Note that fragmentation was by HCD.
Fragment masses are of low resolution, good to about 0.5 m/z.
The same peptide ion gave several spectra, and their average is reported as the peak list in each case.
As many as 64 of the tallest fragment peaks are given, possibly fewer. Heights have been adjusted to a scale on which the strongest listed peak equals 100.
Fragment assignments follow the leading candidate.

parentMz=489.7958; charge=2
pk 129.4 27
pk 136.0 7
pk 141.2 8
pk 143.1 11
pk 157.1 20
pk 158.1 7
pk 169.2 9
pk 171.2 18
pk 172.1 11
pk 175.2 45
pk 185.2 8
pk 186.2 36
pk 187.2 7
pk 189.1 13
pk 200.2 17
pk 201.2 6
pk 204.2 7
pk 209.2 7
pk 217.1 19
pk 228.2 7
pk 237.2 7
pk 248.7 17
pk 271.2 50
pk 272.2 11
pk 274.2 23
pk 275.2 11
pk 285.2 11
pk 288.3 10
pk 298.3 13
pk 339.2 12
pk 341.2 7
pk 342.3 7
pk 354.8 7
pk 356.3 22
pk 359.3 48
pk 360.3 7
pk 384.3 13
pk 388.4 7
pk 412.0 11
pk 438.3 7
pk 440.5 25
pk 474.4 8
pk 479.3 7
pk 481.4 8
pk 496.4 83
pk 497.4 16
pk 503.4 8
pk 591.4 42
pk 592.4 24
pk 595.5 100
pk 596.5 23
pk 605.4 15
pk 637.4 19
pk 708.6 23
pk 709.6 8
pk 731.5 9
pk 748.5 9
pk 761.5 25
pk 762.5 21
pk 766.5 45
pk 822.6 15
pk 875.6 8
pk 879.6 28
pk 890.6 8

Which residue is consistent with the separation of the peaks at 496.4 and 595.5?
With a residue mass of 99.1, valine (V) matches the gap of 99.1.

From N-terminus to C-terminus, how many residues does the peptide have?
Peptide length = 9 residues.

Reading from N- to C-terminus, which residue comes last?
Arginine, symbol R.

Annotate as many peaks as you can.
175.2 [y(1) +R] | 288.3 [y(2) +L] | 359.3 [y(3) +A] | 496.4 [y(4) +H] | 248.7 [y(4)^2] | 595.5 [y(5) +V] | 298.3 [y(5)^2] | 708.6 [y(6) +I] | 354.8 [y(6)^2] | 822.6 [y(7) +N] | 412.0 [y(7)^2] | 879.6 [y(8) +G] | 440.5 [y(8)^2] | 157.1 [b(2) +VG] | 271.2 [b(3) +N] | 384.3 [b(4) +I] | 341.2 [y(3)-H2O] | 479.3 [y(4)-NH3] | 360.3 [y(3) 13C] | 497.4 [y(4) 13C] | 596.5 [y(5) 13C] | 709.6 [y(6) 13C]

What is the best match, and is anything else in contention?
VGNIVHALR
Conf.: very strong, 99%

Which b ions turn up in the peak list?
b2, b3 and b4.